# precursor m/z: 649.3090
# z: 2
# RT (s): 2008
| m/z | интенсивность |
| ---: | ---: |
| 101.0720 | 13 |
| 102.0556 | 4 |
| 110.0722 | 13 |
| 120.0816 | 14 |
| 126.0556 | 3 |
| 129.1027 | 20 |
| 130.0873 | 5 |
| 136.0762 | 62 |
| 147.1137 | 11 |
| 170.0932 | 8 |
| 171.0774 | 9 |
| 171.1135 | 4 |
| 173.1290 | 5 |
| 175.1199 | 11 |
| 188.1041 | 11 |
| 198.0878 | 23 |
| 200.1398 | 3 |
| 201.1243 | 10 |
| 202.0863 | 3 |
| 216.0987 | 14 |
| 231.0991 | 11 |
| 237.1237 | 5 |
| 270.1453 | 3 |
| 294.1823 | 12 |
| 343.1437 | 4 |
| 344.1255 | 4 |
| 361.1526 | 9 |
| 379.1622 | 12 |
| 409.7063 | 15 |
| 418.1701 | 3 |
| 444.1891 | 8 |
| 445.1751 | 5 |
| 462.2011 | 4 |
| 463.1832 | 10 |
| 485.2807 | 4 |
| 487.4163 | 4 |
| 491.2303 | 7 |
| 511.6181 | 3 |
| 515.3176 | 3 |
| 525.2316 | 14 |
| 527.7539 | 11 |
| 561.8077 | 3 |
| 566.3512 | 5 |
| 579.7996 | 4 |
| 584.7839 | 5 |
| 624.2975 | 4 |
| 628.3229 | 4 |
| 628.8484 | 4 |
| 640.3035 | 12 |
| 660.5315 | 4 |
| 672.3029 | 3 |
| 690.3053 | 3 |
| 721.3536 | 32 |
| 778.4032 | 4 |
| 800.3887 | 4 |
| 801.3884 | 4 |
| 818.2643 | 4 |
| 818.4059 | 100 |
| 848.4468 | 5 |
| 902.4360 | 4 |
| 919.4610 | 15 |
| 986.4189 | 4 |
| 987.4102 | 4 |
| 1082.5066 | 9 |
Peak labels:
- y1, 147.1137
- y2, 294.1823
- y5, 624.2975
- y6, 721.3536
- y7, 818.4059
- y7(2+), 409.7063
- y8, 919.4610
- b2, 216.0987
- b3, 379.1622
- y1-H2O, 129.1027
- y1-NH3, 130.0873
- y7-H2O, 800.3887
- y8-NH3, 902.4360
- b2-H2O, 198.0878
- b3-H2O, 361.1526
- b4-H2O, 462.2011
- b4-NH3, 463.1832
- b9-H2O, 986.4189
- b9-NH3, 987.4102
- a1, 101.0720
- a2, 188.1041
- p-H2O(2+), 640.3035
- PPSNE internal, 525.2316
- PPSNEF internal, 672.3029
- Imm-E, 102.0556
- Imm-F, 120.0816
- Imm-Y, 136.0762
- y7-H2O+i, 801.3884
Proposed peptide: QSYTPPSNEFK, 99%
Modified residues: none
Elemental formula: C58H84N14O20
Precursor error: +3.7 ppm
Explained intensity: 69%
Bond coverage: 7 of 10
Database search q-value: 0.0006
Protein: Polycomb protein SCMH1 (SCMH1, Q96GD3)
Species: Homo sapiens
Precursor neutral mass: 1296.603 Da
Stretches of unproven order: Q1-S2, S7-E9

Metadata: The material is from Homo sapiens. GFP-Trap pull-downs from K562 nuclear extracts; short NuPAGE run, single-slice in-gel trypsin digestion; nano-LC C18 (50 cm) 90 min gradient on Q Exactive Plus, data-dependent top-10 HCD; MaxQuant LFQ/iBAQ. Experimental condition: strain: K562; genotype: expressing GFP-RING1B; treatment: vehicle (DMSO); extract: GFP-Trap pull-down. Protein digestion was performed with trypsin. Method used for fragmentation: HCD.